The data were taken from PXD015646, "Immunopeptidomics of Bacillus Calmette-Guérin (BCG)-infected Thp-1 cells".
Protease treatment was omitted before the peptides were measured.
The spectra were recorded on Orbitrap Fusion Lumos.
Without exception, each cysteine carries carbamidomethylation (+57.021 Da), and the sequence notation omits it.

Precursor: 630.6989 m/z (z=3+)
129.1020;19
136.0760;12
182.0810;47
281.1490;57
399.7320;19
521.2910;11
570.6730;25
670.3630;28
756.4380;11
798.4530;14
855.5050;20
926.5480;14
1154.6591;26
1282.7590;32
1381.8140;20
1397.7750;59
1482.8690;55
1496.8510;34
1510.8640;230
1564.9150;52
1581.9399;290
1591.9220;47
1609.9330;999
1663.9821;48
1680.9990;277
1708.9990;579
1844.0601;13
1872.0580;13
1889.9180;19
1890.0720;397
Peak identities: 182.08 is y1 | 281.15 is y2 | 670.36 is b7 | 798.45 is b8 | 399.73 is b8^2 | 926.55 is b9 | 521.29 is b10^2 | 1154.66 is b11 | 1282.76 is b12 | 1397.78 is b13 | 1510.86 is b14 | 1609.93 is b15 | 1709.00 is b16 | 1591.92 is b15-H2O | 1482.87 is a14 | 1581.94 is a15 | 1681.00 is a16 | 1890.07 is precursor | 136.08 is imm(Y)
Likeliest peptide: SPRGSGKKKDIKDLVVY [almost certain, 99%]
Bond coverage: 10 of 16; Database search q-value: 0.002; Source protein: NF-kappa-B-repressing factor (NKRF, O15226); Precursor neutral mass: 1889.075 Da